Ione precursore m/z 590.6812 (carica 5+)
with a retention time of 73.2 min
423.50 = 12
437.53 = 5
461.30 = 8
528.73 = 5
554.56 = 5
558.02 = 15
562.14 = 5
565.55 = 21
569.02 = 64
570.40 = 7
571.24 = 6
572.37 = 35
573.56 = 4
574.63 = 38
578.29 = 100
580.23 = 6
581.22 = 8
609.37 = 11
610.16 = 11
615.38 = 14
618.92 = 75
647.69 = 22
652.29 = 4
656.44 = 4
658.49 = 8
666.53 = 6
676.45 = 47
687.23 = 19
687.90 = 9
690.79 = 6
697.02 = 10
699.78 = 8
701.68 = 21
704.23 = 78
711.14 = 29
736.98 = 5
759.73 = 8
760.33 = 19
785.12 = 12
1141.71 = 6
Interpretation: M[Oxidation]TDDGHFASEEIQQKIEELQDRWK (probable, 90%)
Elemental formula: C126H193N35O45S; Theoretical neutral mass: 2948.3611 Da; Mass error: +2.9 ppm; Cleavages seen: 7 of 23; Species: Magallana gigas; Neutral mass: 2948.370 Da
Peak labels: 423.50 (y6^2), 572.37 (y13^3), 615.38 (y14^3), 618.92 (b11^2), 687.23 (y16^3), 711.14 (y17^3), 736.98 (y11^2), 759.73 (y18^3)

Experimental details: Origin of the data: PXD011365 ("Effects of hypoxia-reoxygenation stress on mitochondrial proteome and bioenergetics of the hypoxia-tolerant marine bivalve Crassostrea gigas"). The material is from Magallana gigas. Experimental condition: material: gill mitochondria. The digest was prepared with trypsin. Frag. method: CID. Low-resolution MS/MS; allow 0.5 m/z on fragment masses.